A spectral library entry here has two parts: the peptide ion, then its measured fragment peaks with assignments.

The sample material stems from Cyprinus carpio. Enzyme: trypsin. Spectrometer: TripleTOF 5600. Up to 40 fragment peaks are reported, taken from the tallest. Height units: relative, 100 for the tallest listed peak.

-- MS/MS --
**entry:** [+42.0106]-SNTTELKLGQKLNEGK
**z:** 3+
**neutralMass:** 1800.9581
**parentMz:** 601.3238
Product m/z  Height [%]  annotation
-----------------------------------
    127.085          10
    129.102          46    y(1)-H2O
    130.085          10    y(1)-NH3
    204.133          13        y(2)
    226.079          23    b(2)-H2O
    226.116          13
    228.132          10
    231.098          13
    242.187          13
    296.129          13
    299.138          16
    358.218          10
    373.188          13
    486.282          10
    487.317          13
    493.810          10
    520.291          10
    539.280          10
    543.300          16
    544.770          10
    560.304          17        y(5)
    595.323          13 parent-H2O^3
    603.344          20
    614.381          24     y(11)^2
    654.397          10
    661.325          16
    688.391          13        y(6)
    729.423          26     y(13)^2
    765.357          13
    766.396          10
    779.954          26     y(14)^2
    828.422          10     b(15)^2
    836.960          13     y(15)^2
    844.443          10
    845.463          16
    873.479          20        y(8)
    874.518          10
    959.463          26
    960.487         100
    986.549          46        y(9)
P(correct): 99%

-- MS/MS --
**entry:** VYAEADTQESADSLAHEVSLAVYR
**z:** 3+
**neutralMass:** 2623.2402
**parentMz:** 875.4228
Product m/z  Height [%]  annotation
-----------------------------------
    136.077          44  immonium Y
    212.102          28
    235.112          27
    235.145          63        a(2)
    240.096          27
    263.140          64        b(2)
    270.116          27
    327.140          27
    334.171          28        b(3)
    390.167          27
    435.204          27
    446.190          35    int TQES
    496.251          27
    637.293          19
    708.396          37        y(6)
    717.373          35
    756.366          27
    761.366          27
    770.442          23
    782.297          27
    807.484          36        y(7)
    809.397          28
    936.523          46        y(8)
    937.506          28
    937.971          27     y(17)^2
   1046.010         100     y(19)^2
   1073.560          94        y(9)
   1074.530          27
   1081.505          31     y(20)^2
   1095.553          27
   1129.638          31
   1131.627          35
   1144.612          46       y(10)
   1181.555          54     y(22)^2
   1247.571          27
   1257.704          27       y(11)
   1344.711          46       y(12)
   1459.756          46       y(13)
   1530.815          28       y(14)
   1746.856          44       y(16)
P(correct): 99%